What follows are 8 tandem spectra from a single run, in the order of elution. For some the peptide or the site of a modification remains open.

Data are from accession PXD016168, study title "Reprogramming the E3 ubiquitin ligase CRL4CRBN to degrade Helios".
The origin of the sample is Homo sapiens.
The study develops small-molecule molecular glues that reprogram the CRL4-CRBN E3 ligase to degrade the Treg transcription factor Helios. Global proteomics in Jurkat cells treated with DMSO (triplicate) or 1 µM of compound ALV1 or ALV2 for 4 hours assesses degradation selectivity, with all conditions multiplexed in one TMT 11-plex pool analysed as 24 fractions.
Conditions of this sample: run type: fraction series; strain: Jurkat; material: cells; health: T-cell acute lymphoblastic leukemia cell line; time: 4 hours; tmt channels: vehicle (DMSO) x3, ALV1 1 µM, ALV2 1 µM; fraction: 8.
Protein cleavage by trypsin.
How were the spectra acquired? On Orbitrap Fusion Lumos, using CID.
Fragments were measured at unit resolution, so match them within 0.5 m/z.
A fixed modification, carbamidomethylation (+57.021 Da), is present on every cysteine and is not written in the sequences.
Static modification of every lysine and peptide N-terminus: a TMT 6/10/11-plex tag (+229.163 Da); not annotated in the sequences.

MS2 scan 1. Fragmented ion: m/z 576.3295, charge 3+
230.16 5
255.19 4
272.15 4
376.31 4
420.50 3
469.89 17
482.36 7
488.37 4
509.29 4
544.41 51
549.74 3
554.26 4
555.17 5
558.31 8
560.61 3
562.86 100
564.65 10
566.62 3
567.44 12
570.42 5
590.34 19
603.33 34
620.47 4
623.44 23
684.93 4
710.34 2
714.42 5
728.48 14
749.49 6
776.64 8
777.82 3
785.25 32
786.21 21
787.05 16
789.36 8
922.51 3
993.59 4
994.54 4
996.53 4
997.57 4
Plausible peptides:
  EEN[Deamidated]GEVKPLPR, firm
Fragment ions: 562.86 = y8 2+, 603.33 = b3, 623.44 = b7 2+, 469.89 = y6 2+, 728.48 = b9 2+, 789.36 = b5, 482.36 = y4, 684.93 = y10 2+, 255.19 = y2-NH3, 620.47 = y9 2+, 272.15 = y2, 488.37 = b2, 420.50 = y5 2+

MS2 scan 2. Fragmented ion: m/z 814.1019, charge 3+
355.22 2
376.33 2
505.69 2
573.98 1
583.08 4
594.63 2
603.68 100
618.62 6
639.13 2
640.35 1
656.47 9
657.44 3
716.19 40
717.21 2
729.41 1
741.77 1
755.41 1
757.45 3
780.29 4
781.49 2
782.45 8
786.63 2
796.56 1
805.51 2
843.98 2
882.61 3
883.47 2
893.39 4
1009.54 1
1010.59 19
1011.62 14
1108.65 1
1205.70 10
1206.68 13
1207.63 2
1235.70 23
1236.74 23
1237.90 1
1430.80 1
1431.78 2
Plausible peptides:
  IGQQPQ[Deamidated]QPGAPPQQDYTK, tentative
  IGQQ[Deamidated]PQQPGAPPQQDYTK, speculative
  IGQ[Deamidated]QPQQPGAPPQQDYTK, speculative
  IGQQPQQ[Deamidated]PGAPPQQDYTK, speculative
Too few site-determining ions to place the modification firmly.
Fragment ions, assuming the first: 603.68 = y8 2+, 716.19 = y11 2+, 1235.70 = b10, 1010.59 = b7, 1011.62 = y6, 1205.70 = y8, 656.47 = b4, 618.62 = b10 2+, 893.39 = y14 2+, 780.29 = y12 2+, 583.08 = b9 2+, 657.44 = b4 isotope, 882.61 = b6, 639.13 = y9 2+, 376.33 = y1, 1430.80 = y11, 1108.65 = y7

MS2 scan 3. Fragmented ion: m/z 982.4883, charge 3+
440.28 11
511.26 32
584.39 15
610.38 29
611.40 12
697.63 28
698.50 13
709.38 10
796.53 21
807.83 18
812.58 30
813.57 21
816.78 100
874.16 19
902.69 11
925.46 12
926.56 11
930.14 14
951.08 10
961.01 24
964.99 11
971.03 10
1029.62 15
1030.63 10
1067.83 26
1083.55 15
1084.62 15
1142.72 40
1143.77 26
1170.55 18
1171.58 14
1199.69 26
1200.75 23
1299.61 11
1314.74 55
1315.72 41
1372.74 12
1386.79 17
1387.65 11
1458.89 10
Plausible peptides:
  QLLLDCGLGN[Deamidated]GSTSESGTESVVAQHR, good
Fragment ions: 816.78 = y16 2+, 1314.74 = b10, 1315.72 = b10 isotope, 1142.72 = b8, 511.26 = y4, 812.58 = b5, 610.38 = y5, 697.63 = b4, 1067.83 = y21 2+, 1199.69 = b9, 1143.77 = b8 isotope, 1200.75 = b9 isotope, 796.53 = y7, 874.16 = y17 2+, 1170.55 = y11, 1386.79 = y13, 584.39 = b3, 1029.62 = b7, 1083.55 = y10, 1171.58 = y11 isotope, 698.50 = b4 isotope, 611.40 = y5 isotope, 925.46 = y8, 1299.61 = y12, 440.28 = y3, 1387.65 = y13 isotope, 902.69 = y18 2+, 1030.63 = b7 isotope, 709.38 = y6, 1458.89 = b12

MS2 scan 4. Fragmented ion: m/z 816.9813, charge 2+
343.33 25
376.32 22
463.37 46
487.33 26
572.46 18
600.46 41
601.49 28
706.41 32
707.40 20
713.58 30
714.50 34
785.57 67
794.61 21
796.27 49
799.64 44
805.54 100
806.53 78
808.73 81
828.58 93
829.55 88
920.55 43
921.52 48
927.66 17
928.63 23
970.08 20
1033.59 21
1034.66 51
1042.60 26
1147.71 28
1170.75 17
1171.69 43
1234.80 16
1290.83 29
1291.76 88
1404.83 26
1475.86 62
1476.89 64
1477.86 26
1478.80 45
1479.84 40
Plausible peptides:
  IGSLIDVN[Deamidated]QSK, good
  IGSLIDVNQ[Deamidated]SK, speculative
Too few site-determining ions to place the modification firmly.
Fragment ions, assuming the first: 805.54 = y5, 828.58 = b6, 463.37 = y2, 920.55 = y6, 600.46 = b4, 706.41 = y4, 713.58 = b5, 1290.83 = y10, 487.33 = b3, 1042.60 = b8, 343.33 = b1, 376.32 = y1, 1033.59 = y7, 572.46 = a4, 1170.75 = b9, 927.66 = b7

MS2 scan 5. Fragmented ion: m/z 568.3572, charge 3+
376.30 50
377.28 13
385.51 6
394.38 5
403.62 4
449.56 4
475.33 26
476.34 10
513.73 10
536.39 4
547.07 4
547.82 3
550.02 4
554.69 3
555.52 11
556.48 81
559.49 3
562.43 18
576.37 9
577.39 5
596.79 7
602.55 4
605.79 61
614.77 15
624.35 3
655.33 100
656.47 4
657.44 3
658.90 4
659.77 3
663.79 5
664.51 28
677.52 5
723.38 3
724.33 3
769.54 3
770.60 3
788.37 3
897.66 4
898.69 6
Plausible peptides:
  ALLELQQTTVK via the M+1 peak, firm
Fragment ions: 376.30 = y1, 475.33 = y2, 562.43 = prec-H2O 3+, 614.77 = b9 2+, 377.28 = y1 isotope, 513.73 = b7 2+, 476.34 = y2 isotope, 576.37 = y3, 677.52 = y4, 897.66 = b6, 769.54 = b5

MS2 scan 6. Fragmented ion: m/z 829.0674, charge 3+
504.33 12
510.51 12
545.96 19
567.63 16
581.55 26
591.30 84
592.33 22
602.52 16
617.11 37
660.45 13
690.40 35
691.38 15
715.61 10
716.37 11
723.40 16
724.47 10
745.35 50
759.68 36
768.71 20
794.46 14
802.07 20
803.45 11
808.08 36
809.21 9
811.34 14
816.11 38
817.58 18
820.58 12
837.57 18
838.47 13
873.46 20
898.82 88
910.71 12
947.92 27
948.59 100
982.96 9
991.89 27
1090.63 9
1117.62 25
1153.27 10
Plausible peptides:
  YT[Formyl]PSGQAGAAASESLFVSNHAY, speculative
  YTPS[Formyl]GQAGAAASESLFVSNHAY, speculative
Too few site-determining ions to place the modification firmly.
Fragment ions, assuming the first: 898.82 = b16 2+, 591.30 = y5, 816.11 = b15-H2O 2+, 617.11 = b11 2+, 759.68 = b14-H2O 2+, 690.40 = y6, 947.92 = b17 2+, 991.89 = b18 2+, 592.33 = y5 isotope, 873.46 = b6-H2O, 768.71 = b14 2+, 837.57 = y7, 691.38 = y6 isotope, 660.45 = b12 2+, 504.33 = y4, 1090.63 = b9

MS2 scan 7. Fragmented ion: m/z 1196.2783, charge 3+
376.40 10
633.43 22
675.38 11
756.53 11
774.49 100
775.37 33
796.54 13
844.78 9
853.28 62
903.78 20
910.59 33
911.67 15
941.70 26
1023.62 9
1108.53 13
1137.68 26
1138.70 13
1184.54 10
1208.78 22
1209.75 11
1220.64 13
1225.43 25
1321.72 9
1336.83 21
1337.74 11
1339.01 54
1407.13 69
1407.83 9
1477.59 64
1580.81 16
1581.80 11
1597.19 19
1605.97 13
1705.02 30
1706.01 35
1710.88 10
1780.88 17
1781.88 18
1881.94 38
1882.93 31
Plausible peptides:
  SAGETVPEGYTCVEATPSALQANLNYGSLK via the M+1 peak, good
Fragment ions: 774.49 = b6, 1407.13 = y24 2+, 1477.59 = b26 2+, 853.28 = y14 2+, 1339.01 = b24 2+, 1881.94 = b16, 1706.01 = y14 isotope, 910.59 = y6, 775.37 = b6 isotope, 1882.93 = b16 isotope, 1705.02 = y14, 941.70 = b16 2+, 1137.68 = y8, 1225.43 = b22 2+, 633.43 = y4, 1208.78 = y9, 1336.83 = y10, 903.78 = y15 2+, 1781.88 = b15 isotope, 1780.88 = b15, 1580.81 = b13, 911.67 = y6 isotope, 1220.64 = b10, 796.54 = y5, 1605.97 = b29 2+, 1138.70 = y8 isotope, 756.53 = b6-H2O, 1581.80 = b13 isotope, 1337.74 = y10 isotope, 1209.75 = y9 isotope, 675.38 = b5, 376.40 = y1, 1023.62 = y7, 1321.72 = b11

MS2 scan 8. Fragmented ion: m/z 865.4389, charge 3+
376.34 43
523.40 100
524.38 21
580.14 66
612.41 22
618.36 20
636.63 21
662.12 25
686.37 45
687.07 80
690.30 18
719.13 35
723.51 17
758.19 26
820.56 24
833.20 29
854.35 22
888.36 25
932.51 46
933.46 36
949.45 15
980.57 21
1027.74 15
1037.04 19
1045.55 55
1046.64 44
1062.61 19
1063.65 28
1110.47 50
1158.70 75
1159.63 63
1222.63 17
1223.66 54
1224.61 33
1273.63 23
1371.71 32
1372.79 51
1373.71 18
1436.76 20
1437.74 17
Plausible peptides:
  GQCDLELINVCNEN[Ammonia-loss]SLFK, fair
Fragment ions: 523.40 = y2, 1158.70 = b8, 1159.63 = b8 isotope, 1045.55 = b7, 1223.66 = y8, 1110.47 = b17 2+, 932.51 = b6, 686.37 = b10 2+, 1046.64 = b7 isotope, 376.34 = y1, 719.13 = y10 2+, 1224.61 = y8 isotope, 1371.71 = b10, 1063.65 = y7, 662.12 = y9 2+, 888.36 = b13 2+ or y13-NH3 2+, 820.56 = y5, 612.41 = y8 2+, 524.38 = y2 isotope, 636.63 = y3, 1436.76 = y10, 690.30 = b4, 1437.74 = y10 isotope, 723.51 = y4, 1027.74 = b16-H2O 2+, 949.45 = y6